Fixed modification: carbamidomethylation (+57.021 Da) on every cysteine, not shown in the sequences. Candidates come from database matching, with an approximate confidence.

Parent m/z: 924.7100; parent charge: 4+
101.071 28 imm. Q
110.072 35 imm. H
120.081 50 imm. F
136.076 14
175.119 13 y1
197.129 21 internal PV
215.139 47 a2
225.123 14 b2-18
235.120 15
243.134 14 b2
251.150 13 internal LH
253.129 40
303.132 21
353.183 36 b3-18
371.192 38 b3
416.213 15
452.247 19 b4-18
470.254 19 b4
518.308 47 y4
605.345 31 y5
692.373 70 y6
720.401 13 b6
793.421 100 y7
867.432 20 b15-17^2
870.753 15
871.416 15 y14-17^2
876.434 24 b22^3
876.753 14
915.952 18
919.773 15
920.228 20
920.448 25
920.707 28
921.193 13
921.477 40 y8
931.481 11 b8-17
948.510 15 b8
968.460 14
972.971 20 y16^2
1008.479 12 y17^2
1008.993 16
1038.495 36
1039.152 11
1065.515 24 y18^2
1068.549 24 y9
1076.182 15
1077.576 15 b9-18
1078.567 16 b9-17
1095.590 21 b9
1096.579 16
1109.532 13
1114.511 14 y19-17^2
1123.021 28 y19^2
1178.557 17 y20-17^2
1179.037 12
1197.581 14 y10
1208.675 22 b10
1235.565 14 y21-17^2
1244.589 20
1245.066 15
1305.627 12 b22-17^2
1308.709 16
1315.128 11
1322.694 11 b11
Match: ELQVLHIDFLNQDNAVSHHTWEFQTSSPVFR at M+1 [high, 85%]
Calculated mass: 3693.7964 Da; Backbone bonds with an ion: 20 of 30; Residues whose order the peaks leave open: E1-L2, L5-H6, I7-D8, V16-W21, P28-F30

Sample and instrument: Biological source: Homo sapiens. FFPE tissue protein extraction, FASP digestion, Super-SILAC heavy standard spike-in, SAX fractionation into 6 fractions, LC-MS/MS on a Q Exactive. Digestion: trypsin. Note that fragmentation was by HCD.